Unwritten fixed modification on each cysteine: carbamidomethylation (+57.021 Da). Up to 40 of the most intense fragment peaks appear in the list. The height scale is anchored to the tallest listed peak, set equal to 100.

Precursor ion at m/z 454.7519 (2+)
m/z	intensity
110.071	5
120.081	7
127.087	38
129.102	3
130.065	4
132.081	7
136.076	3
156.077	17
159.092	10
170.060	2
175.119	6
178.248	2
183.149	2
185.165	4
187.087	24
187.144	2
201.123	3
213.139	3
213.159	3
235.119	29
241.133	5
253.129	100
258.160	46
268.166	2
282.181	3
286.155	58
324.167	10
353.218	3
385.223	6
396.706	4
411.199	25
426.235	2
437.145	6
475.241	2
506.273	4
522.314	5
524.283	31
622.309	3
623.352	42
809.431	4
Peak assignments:
H immonium: 110.071
y1: 156.077
W immonium: 159.092
int. VI-CO: 185.165
int. IS: 201.123
int. VI: 213.159
y2-H2O: 235.119
y2: 253.129
a2: 258.160
b2: 286.155
y3: 324.167
b3: 385.223
y4: 411.199
y5-H2O: 506.273
y5: 524.283
y6: 623.352
y7: 809.431
Suggested sequence: VWVISAPH
Match confidence: very strong, 99%
Modified residues: none; Calculated monoisotopic mass: 907.4916 Da; Mass error: -2.6 ppm; Share of listed intensity explained: 74%; Bonds covered: 7 of 7; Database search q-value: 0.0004; From protein: Coiled-coil domain-containing protein 80 (CCDC80, Q76M96); Protein positions: 151-158; Measured neutral mass: 907.489 Da

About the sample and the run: Taxonomy: Homo sapiens. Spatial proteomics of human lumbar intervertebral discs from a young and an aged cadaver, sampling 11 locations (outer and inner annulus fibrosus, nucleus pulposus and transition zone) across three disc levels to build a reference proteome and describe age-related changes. Conditions of this sample: material: intervertebral disc; extract: 4M guanidine hydrochloride extract, tryptic peptides; fraction: high pH reversed-phase fraction 2. Proteins were cut into peptides with trypsin. Spectra were acquired by HCD fragmentation; the instrument was Orbitrap Fusion Lumos.